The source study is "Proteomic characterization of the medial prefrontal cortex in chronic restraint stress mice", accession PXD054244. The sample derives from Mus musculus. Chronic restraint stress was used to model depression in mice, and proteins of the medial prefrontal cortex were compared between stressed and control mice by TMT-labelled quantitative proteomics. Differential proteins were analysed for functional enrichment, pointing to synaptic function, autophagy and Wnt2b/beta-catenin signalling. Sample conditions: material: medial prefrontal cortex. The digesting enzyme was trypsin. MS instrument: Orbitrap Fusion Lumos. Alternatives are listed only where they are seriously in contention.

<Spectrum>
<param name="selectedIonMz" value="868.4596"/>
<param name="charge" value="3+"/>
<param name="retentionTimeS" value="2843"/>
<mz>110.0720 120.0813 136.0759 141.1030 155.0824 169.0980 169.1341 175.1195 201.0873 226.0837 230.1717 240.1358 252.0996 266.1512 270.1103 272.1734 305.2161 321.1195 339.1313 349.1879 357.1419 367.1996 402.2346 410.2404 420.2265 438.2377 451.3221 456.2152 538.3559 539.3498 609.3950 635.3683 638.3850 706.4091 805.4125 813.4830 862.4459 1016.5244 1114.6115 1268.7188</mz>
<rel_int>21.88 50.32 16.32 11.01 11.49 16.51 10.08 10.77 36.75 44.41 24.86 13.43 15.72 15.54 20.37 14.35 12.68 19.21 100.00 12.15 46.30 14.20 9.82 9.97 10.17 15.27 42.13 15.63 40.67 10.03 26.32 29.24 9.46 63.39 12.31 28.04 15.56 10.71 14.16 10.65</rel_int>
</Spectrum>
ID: (ac)-ASSSVPPATAPAAAGGPGPGFGFASK(tmtpro)
Est. probability: 0.90
Not ruled out: none
Chemical formula: C111[13C]7H180N28[15N]2O36
Precursor mass error: +8.4 ppm
Bonds covered: 7 of 25
Taxon: Mus musculus
Residues whose order the peaks leave open: A1-S2, S3-G16, P17-G18, P19-F21, G22-F23
Matched peaks: 120.0813: imm F | 201.0873: b2 | 240.1358: internal-APA | 266.1512: internal-PPA | 270.1103: b3-H2O | 305.2161: cleaved tag | 357.1419: b4-H2O | 367.1996: internal-PPAT | 438.2377: internal-PPATA | 451.3221: y1 | 456.2152: b5-H2O | 538.3559: y2 | 609.3950: y3 | 813.4830: y5 | 862.4459: p-H2O(3+) | 1114.6115: y8 | 1268.7188: y10